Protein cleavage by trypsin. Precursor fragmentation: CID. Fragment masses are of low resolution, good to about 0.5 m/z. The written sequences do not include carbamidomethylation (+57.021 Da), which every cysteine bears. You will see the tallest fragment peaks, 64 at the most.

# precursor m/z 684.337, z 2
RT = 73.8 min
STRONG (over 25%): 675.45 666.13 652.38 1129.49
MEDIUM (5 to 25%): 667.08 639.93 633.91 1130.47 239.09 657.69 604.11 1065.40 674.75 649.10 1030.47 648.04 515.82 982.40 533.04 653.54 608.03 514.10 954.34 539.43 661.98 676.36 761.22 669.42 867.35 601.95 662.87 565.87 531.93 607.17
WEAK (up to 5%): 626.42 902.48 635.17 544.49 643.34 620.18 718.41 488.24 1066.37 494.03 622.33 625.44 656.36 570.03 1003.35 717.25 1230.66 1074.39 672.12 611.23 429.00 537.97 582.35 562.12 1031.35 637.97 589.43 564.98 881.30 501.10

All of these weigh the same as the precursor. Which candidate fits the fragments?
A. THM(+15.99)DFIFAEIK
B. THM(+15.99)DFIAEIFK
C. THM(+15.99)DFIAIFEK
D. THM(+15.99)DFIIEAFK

The answer is D. Looking at matched b and y ions, we get 11 for A, 13 for B, 11 for C and 15 for D.

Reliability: 99%
Fragment annotation: {"239.09": "b2+", "494.03": "y4+", "501.10": "b4+", "607.17": "y5+", "620.18": "a5+", "633.91": "y10++", "648.04": "b5+", "675.45": "prec-H2O++", "761.22": "b6+", "867.35": "y7+", "982.40": "y8+", "1003.35": "b8+", "1074.39": "b9+", "1129.49": "y9+", "1130.47": "y9+ isotope"}